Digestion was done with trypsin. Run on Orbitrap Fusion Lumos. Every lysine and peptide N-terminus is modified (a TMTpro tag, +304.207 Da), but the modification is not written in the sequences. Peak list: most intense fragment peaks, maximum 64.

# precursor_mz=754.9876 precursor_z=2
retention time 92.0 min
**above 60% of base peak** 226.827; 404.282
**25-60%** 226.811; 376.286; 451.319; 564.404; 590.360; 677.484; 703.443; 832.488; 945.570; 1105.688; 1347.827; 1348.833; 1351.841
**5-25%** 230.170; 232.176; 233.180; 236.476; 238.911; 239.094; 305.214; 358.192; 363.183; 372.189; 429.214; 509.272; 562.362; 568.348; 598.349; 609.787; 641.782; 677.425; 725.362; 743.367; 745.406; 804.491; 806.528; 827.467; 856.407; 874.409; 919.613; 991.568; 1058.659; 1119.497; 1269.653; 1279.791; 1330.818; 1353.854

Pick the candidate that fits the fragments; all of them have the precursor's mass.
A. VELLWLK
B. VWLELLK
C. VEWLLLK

Candidate B, VWLELLK.

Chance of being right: 0.99
Fragment annotation: y1 (451.319); y2 (564.404); y3 (677.484); y4 (806.528); y5 (919.613); y6 (1105.688); b1 (404.282); b2 (590.360); b3 (703.443); b4 (832.488); b5 (945.570); b6 (1058.659); a1 (376.286); a2 (562.362); a4 (804.491); internal WLE (429.214); cleaved tag (305.214)